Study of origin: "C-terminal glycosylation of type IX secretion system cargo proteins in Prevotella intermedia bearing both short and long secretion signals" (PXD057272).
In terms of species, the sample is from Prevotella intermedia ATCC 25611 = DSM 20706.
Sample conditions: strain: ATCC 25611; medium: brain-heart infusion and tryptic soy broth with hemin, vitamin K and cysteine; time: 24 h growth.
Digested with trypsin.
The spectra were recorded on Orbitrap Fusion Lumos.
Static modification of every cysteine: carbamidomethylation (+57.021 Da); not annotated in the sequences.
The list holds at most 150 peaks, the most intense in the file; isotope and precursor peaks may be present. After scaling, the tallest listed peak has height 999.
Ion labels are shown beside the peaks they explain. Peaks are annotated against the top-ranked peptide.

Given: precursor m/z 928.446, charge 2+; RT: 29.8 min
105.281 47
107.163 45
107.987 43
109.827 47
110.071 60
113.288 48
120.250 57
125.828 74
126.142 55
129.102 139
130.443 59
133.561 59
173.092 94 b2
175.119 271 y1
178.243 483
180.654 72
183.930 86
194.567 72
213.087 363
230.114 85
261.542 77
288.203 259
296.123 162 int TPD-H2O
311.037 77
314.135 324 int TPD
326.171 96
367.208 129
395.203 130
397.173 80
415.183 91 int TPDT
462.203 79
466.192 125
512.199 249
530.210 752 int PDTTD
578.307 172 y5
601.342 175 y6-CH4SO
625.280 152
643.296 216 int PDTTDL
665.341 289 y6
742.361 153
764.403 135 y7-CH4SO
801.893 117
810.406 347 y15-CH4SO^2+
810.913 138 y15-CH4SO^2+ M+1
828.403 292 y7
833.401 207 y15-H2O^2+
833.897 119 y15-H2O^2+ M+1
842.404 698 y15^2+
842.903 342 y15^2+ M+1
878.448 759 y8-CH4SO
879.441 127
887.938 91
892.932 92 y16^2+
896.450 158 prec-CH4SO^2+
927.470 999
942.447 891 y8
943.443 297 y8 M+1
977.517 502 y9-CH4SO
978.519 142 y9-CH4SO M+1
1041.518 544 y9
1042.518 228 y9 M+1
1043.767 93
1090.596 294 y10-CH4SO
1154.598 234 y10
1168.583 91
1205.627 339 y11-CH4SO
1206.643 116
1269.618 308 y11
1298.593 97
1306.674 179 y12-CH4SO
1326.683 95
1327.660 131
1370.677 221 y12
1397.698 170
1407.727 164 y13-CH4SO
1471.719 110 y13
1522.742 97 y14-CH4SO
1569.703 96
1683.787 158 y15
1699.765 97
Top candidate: ATPDTTDLVNYSGAM[Oxidation]KR
P(correct): 0.99
Elemental formula: C77H126N22O29S | Explained intensity: 64% | Backbone bonds with an ion: 12 of 16 | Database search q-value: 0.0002 | Measured neutral mass: 1854.877 Da | Termini: one end was not made by the enzyme | Order not shown by the fragments: P3-D4, G13-K16